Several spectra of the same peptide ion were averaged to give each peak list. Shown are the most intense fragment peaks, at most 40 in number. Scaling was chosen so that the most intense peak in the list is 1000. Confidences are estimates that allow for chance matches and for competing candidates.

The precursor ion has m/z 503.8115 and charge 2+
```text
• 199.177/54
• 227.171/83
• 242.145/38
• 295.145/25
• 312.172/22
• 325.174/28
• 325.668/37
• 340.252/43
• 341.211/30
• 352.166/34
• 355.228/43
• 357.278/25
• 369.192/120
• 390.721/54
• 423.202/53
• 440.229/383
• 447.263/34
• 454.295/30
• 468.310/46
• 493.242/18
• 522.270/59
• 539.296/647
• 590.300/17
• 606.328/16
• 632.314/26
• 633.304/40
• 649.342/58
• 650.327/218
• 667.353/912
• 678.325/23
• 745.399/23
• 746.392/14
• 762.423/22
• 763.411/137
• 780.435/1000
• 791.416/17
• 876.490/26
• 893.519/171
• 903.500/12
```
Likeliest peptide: LLLQVAGHR [99%]
Elemental formula: C45H79N15O11; Monoisotopic mass: 1005.6083 Da; Matched intensity: 93%; Protein match: Phosphoenolpyruvate carboxylase 2 (PEP4, P51059); Order taken from the database: H8-R9
Interpreted peaks: [(312.17, "y2"), (369.19, "y3"), (440.23, "y4"), (539.30, "y5"), (667.35, "y6"), (780.44, "y7"), (390.72, "y7(2+)"), (893.52, "y8"), (447.26, "y8(2+)"), (227.17, "b2"), (340.25, "b3"), (468.31, "b4"), (295.15, "y2-NH3"), (352.17, "y3-NH3"), (423.20, "y4-NH3"), (522.27, "y5-NH3"), (650.33, "y6-NH3"), (325.67, "y6-NH3(2+)"), (763.41, "y7-NH3"), (876.49, "y8-NH3"), (199.18, "a2"), (242.15, "int LQ"), (341.21, "int LQV"), (355.23, "int LLQ"), (454.30, "int LLQV")]

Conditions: Source organism: Zea mays. Frag. method: CID.